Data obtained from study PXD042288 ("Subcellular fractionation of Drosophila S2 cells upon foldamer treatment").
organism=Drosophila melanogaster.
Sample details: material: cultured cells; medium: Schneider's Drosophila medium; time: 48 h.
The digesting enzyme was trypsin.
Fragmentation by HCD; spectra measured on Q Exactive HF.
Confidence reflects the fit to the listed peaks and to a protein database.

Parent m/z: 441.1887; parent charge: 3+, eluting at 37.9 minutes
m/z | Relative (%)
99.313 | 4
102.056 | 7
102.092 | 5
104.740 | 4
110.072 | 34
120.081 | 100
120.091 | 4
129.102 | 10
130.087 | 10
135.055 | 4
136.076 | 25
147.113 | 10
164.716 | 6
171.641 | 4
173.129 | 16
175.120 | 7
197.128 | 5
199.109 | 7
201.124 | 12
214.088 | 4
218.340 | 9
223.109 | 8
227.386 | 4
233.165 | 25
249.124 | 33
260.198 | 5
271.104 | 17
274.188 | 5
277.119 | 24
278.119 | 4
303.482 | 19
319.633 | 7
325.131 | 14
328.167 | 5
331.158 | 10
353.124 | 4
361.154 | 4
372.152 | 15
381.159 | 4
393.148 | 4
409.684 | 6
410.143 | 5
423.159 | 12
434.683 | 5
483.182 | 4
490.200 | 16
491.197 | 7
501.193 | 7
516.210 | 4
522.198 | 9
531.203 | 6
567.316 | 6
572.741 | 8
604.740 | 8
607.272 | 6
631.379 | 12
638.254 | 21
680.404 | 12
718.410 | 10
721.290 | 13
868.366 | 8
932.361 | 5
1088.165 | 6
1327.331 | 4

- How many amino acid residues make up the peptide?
  A total of 10 residues.

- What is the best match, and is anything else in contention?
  {"LFEFM(ox)HETHD": "confident"}

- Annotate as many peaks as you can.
    102.06 Imm-E
  110.07 Imm-H
  120.08 Imm-F
  233.17 a2
  271.10 y2
  319.63 y5++
  372.15 y3
  393.15 y6++
  483.18 y4-H2O
  501.19 y4
  522.20 y8-H2O++
  531.20 y8++
  572.74 y9-CH4SO++
  604.74 y9++
  638.25 y5
  721.29 y6-CH4SO
  868.37 y7-CH4SO
  932.36 y7

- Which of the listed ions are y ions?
  y2, y3, y4, y5, y6, y7, y8 and y9.